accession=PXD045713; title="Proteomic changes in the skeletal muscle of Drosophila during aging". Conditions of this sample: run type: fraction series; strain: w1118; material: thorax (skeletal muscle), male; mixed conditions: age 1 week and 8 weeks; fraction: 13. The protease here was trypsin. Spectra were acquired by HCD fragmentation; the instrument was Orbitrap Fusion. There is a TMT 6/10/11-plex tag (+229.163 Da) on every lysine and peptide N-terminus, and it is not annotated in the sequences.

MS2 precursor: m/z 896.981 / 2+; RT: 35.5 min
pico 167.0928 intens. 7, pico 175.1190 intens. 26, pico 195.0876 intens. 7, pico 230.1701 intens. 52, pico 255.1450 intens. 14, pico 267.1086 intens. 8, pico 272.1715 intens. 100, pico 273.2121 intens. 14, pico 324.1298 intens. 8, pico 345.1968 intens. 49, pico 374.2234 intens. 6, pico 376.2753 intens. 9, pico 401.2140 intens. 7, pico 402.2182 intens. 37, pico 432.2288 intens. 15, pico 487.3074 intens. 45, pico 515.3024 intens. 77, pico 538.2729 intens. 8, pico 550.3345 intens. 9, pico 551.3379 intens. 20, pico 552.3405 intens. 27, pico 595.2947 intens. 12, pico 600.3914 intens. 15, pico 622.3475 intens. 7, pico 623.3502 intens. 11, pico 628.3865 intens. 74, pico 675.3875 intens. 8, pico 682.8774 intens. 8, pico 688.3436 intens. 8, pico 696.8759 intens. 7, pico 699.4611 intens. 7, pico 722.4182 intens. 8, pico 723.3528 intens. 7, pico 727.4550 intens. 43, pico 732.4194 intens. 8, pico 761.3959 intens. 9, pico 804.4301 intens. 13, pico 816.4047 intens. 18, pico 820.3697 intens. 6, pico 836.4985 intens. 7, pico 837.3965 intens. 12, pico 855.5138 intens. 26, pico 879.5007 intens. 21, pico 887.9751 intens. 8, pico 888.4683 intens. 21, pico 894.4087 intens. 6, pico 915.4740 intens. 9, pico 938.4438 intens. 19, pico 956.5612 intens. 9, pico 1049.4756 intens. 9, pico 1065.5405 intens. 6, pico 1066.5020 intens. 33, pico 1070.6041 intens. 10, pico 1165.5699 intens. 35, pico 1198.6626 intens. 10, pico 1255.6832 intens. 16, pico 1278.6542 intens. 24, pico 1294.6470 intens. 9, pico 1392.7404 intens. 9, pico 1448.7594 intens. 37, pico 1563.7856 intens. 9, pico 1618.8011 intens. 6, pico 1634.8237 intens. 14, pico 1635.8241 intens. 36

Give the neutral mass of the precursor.
1791.947 Da, where the mass equals 2 times (m/z − 1.00728).

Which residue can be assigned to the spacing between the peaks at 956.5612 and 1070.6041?
The separation is 114.0429, consistent with asparagine (N) at residue mass 114.0429.

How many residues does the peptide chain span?
The peptide is 14 residues long.

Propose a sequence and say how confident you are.
  DGLLVQTNQGHEPR | 99%

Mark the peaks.
272.1715 y2; 515.3024 b3; 628.3865 b4; 230.1701 whole tag; 345.1968 b1; 487.3074 a3; 727.4550 b5; 1448.7594 y13; 402.2182 b2; 1165.5699 y10; 1066.5020 y9; 855.5138 b6; 175.1190 y1; 1278.6542 y11; 888.4683 precursor-NH3^2+; 938.4438 y8; 1255.6832 b10; 600.3914 a4; 255.1450 y2-NH3; 837.3965 y7; 595.2947 y5; 1070.6041 b8; 1198.6626 b9; 761.3959 b12^2+; 956.5612 b7; 1392.7404 b11; 1049.4756 y9-NH3; 324.1298 int(GHE); 887.9751 precursor-H2O^2+; 538.2729 y4; 267.1086 int(HE); 699.4611 a5; 167.0928 int(GH-CO); 195.0876 int(GH); 696.8759 b11^2+; 723.3528 y6; 401.2140 y3; 374.2234 a2; 820.3697 y7-NH3

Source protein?
Gelsolin (Gel, Q07171), residues 536 to 549.

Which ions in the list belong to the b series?
b1, b2, b3, b4, b5, b6, b7, b8, b9, b10, b11 and b12.

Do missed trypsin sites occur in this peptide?
Missed cleavages: none.